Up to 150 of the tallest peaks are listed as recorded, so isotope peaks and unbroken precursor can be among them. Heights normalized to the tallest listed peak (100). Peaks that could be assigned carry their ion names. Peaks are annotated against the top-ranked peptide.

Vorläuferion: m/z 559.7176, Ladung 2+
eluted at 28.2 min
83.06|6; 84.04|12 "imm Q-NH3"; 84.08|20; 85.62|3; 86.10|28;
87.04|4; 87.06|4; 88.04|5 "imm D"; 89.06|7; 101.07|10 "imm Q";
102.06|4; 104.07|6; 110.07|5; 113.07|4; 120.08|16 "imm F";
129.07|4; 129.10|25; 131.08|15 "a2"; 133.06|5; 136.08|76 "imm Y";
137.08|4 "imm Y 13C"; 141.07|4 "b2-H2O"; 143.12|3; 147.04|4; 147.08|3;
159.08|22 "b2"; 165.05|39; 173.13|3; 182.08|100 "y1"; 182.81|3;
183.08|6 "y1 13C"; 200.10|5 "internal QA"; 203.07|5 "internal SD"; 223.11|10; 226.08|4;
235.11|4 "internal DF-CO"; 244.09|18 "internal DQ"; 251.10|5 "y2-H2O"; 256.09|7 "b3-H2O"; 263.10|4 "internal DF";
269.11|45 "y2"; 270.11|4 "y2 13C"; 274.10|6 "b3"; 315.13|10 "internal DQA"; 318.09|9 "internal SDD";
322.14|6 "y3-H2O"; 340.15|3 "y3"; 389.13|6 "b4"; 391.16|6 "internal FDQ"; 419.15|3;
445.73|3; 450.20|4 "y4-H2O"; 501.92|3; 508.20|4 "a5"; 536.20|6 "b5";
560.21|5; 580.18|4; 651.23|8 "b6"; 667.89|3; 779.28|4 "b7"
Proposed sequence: ASDDFDQASY
Probability: 99%
PTMs: none
Formula: C47H63N11O21
Monoisotopic mass: 1117.4200 Da
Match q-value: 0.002
Taxon: Homo sapiens
Order not fixed by the main ion series: A1-S2

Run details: Species of origin: Homo sapiens. Sample conditions: material: kidney tumour tissue; clinical group: renal cell carcinoma; extract: HLA class I immunopeptides (W6/32 immunoprecipitation); fraction: 11. Take into account that no protease digestion was applied to these peptides. Spectra were acquired on Q Exactive HF.